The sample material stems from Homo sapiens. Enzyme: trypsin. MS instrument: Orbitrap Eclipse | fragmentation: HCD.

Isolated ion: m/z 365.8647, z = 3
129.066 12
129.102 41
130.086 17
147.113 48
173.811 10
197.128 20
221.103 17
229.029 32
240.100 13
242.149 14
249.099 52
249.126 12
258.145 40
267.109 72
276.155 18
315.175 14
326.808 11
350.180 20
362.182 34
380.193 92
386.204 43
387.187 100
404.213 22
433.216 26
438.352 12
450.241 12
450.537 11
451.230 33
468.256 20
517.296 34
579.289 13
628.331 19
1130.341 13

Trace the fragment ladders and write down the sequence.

From precursor m/z 365.8647 and charge 3+, the neutral mass comes to 1094.572 Da.

y series, read from the C-terminus, starting from water plus a proton (19.018):
y1 147.113: +128.095 = K
y2 276.155: +129.042 = E
y3 404.213: +128.058 = Q
y4 517.296: +113.083 = L/I
Last y ion to whole peptide (MH+): 578.28 = an open gap

b series read N-terminus first; origin at a proton (1.007):
b2 267.109: +266.102 = a gap, perhaps E + H
b3 380.193: +113.084 = L/I
b4 451.230: +71.037 = A
b5 579.289: +128.059 = Q

Putting the steps together: <266.102>LAQLQEK. This is not a full sequence. Mass does not tell L from I, so L stands for either.

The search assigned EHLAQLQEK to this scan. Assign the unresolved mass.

EH weighs 266.102, for the gap of 266.102.
Total: 1094.572 Da calculated, 1094.572 Da from the precursor.

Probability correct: 0.99
Matched peaks:
y3-NH3: 387.187
b3: 380.193
b2: 267.109
b2-H2O: 249.099
y1: 147.113
y3-H2O: 386.204
y1-H2O: 129.102
y2-H2O: 258.145
y4: 517.296
b3-H2O: 362.182
b4: 451.230
b4-H2O: 433.216
y3: 404.213
y5-NH3: 628.331
y2: 276.155
y1-NH3: 130.086
int(QL): 242.149
b5: 579.289